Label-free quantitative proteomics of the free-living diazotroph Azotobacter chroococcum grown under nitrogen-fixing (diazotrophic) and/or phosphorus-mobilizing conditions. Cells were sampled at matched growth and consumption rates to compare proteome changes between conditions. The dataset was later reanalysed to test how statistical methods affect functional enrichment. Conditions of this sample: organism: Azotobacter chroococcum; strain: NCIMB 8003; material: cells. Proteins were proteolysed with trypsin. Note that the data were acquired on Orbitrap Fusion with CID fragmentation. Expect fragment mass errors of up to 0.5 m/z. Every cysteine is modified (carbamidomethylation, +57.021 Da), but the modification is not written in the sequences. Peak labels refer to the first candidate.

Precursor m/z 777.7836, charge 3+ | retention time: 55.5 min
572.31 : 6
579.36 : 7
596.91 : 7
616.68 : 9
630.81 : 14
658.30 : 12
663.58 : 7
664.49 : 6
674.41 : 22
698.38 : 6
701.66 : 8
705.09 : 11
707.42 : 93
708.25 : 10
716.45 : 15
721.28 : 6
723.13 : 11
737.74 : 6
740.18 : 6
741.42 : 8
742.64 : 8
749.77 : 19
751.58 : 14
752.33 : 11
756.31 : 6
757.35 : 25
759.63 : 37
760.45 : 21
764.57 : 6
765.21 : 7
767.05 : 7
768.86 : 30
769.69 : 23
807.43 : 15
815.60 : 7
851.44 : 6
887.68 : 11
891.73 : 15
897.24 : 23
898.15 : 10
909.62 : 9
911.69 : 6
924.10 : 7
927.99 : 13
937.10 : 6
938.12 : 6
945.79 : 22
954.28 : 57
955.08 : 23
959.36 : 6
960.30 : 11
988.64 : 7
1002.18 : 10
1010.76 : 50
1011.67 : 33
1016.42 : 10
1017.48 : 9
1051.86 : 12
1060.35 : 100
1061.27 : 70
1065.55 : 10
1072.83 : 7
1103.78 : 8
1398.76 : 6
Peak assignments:
m/z 1060.35: y19(2+)
m/z 707.42: y19(3+)
m/z 954.28: y17(2+)
m/z 1010.76: y18(2+)
m/z 759.63: y7
m/z 897.24: y16(2+)
m/z 674.41: a6 or y18(3+)
m/z 760.45: y7 M+1
m/z 751.58: y14(2+)
m/z 658.30: b12(2+)
m/z 887.68: y8 or b8
m/z 723.13: y13(2+) or b13(2+)
m/z 1016.42: y9
m/z 741.42: y7-H2O
m/z 815.60: y15(2+)
Top candidate: LVVLNYQGGKKDEQPFVLVGK
Confidence in the match: confident
Also possible: none in contention
Modified residues: none
Elemental formula: C108H175N27O30
Calculated monoisotopic mass: 2330.2998 Da
Precursor mass error: +12.5 ppm
Intensity explained: 44%
Cleavages seen: 8 of 20
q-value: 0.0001
Order not shown by the fragments: L1-V2, G8-D12, E13-Q14, P15-K21